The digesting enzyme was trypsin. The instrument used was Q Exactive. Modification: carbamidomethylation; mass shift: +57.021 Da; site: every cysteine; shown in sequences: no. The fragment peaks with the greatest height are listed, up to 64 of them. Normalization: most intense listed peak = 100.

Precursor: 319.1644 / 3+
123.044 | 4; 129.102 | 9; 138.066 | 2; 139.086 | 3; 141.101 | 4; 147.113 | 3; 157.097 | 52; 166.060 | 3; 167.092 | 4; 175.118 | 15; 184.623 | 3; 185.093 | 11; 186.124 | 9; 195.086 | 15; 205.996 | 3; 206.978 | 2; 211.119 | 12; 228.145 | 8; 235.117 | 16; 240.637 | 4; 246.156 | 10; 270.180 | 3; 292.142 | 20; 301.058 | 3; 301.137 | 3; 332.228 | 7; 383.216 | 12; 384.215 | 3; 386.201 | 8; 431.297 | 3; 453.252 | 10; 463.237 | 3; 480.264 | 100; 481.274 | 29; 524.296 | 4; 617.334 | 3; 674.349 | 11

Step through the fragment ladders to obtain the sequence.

The neutral mass is 954.471 Da for the 3+ precursor at m/z 319.1644.

In the y series, reading runs from the C-terminus and begins at water plus a proton (19.018):
y1 175.118: +156.100 = R
y2 246.156: +71.038 = A
y3 383.216: +137.060 = H
y4 480.264: +97.048 = P
y5 617.334: +137.070 = H
y6 674.349: +57.015 = G
The whole peptide (MH+) lies 281.13 above the last y ion, matching residues not identified by this step

Together the steps give (281.13 Da)GHPHAR, with each open stretch written as its mass.

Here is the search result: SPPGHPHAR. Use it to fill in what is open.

281.13 = SPP (calculated 281.138)
Whole peptide: calculated 954.478 Da, measured 954.471.

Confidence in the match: 0.99
Fragment matches:
157.097: a2
167.092: int(GH-CO)
175.118: y1
185.093: b2
195.086: int(GH)
228.145: y2-H2O
235.117: int(HP)
240.637: y4 2+
246.156: y2
292.142: int(PGH)
383.216: y3
386.201: y7 2+
463.237: y4-NH3
480.264: y4
617.334: y5
674.349: y6